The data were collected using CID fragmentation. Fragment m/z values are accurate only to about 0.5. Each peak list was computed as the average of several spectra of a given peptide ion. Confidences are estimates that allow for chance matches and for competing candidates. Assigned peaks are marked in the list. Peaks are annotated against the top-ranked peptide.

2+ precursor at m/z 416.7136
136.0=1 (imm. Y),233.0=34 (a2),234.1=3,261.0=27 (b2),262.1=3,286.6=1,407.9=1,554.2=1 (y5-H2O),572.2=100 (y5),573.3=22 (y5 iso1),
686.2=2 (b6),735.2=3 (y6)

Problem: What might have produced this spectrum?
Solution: PYPQAEK
Confidence in the match: very strong, 98%
Alternatives: none

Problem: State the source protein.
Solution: Ecotin (eco, P23827), residues 32 to 38.

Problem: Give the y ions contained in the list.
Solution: y5 and y6.

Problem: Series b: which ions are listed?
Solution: b2 and b6.

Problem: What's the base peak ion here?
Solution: m/z 572.2 is due to y5, that is, the last 5 residues (PQAEK), charge 1+.